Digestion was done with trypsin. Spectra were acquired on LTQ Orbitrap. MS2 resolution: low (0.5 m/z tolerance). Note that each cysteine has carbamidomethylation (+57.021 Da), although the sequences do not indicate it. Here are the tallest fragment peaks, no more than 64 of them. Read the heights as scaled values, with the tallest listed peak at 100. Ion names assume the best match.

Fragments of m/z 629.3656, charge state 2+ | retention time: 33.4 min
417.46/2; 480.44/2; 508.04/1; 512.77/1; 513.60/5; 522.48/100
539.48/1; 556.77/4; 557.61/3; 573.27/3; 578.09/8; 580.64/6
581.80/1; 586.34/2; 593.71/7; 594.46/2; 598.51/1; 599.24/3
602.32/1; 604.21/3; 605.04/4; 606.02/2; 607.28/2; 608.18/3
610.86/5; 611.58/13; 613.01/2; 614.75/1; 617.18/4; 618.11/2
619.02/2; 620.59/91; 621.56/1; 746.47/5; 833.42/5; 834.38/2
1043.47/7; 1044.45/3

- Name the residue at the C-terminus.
  The residue is arginine (R).

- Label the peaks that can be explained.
  m/z 746.47: y6
m/z 833.42: y7 +S
m/z 1043.47: y9 +PL
m/z 522.48: y9++
m/z 620.59: precursor-H2O++
m/z 834.38: y7 isotope
m/z 1044.45: y9 isotope

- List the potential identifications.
  LTPLSHEVISR(+6.02)
Estimated probability: 0.95
Next best: n/a

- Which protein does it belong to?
  Eukaryotic translation initiation factor 2 subunit 3, X-linked (Eif2s3x, Q9Z0N1), residues 28 to 38.

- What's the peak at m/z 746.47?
  The annotation at m/z 746.47 is y6, which stands for the last 6 residues (HEVISR), charge 1+.

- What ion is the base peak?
  The ion y9++ accounts for m/z 522.48: the last 9 residues (PLSHEVISR), charge 2+.

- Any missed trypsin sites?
  Zero missed sites.